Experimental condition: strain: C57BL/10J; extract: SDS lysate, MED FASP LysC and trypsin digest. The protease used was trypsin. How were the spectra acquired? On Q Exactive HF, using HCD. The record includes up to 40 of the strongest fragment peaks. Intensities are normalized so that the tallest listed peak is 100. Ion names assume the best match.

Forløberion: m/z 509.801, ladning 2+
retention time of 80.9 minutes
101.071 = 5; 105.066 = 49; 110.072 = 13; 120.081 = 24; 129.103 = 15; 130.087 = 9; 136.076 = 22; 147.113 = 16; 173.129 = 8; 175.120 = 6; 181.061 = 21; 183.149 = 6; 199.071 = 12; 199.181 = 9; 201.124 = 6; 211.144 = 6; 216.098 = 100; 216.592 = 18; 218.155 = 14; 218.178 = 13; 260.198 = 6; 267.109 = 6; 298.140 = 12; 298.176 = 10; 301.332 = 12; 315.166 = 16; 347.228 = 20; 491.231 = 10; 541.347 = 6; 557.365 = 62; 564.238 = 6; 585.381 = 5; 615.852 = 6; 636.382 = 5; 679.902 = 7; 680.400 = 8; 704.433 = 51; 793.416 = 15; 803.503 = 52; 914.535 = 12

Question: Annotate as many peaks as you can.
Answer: 147.113 y1, 260.198 y2, 347.228 y3, 557.365 y5, 704.433 y6, 803.503 y7, 216.098 b2, 315.166 b3, 129.103 y1-H2O, 130.087 y1-NH3, 914.535 y8-NH3, 199.071 b2-NH3, 298.140 b3-NH3, 173.129 LS-CO internal, 183.149 PL-CO internal, 201.124 LS internal, 211.144 PL internal, 298.176 PLS internal, 101.071 imm. Q, 120.081 imm. F

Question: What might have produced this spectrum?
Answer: SQVFPLSLK
Certainty: 99%
Next best: -

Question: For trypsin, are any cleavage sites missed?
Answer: It has none.

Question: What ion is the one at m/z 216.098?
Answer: The m/z 216.098 peak is b2, meaning the first 2 residues (SQ), charge 1+.

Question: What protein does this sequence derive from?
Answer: Plexin-D1 (Plxnd1, Q3UH93), residues 821 to 829.